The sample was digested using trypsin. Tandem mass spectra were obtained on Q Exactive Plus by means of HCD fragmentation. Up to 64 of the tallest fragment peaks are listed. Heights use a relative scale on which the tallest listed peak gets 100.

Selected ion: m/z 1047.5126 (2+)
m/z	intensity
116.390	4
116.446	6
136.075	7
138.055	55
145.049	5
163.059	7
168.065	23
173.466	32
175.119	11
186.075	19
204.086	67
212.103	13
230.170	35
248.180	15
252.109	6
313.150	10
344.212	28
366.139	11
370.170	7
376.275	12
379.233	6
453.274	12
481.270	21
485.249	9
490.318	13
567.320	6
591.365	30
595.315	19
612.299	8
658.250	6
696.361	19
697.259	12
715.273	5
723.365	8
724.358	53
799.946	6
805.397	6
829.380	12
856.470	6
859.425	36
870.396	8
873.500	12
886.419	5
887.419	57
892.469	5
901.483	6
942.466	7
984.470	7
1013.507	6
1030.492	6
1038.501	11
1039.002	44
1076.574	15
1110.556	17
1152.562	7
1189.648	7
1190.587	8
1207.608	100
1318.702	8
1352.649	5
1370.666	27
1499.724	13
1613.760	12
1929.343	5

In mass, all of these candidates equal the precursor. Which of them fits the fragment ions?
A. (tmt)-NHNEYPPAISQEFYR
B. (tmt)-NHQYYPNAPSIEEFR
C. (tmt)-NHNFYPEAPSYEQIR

A: (tmt)-NHNEYPPAISQEFYR. Count the b and y ions that match: 18 for A, 4 for B and 8 for C.

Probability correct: 99%
Peaks accounted for: imm. Y 136.075; y1 175.119; tag ion 230.170; internal HN 252.109; b1 344.212; internal PPAI 379.233; a2 453.274; b2 481.270; y3 485.249; a3 567.320; b3 595.315; a4 696.361; b4 724.358; b12^2 805.397; y6 829.380; a5 859.425; b5-17 870.396; b5 887.419; y7 942.466; b6 984.470; y8 1013.507; precursor-18^2 1038.501; precursor-17^2 1039.002; y9 1110.556; b8 1152.562; y10-17 1190.587; y10 1207.608; y11-18 1352.649; y11 1370.666; y12 1499.724; y13 1613.760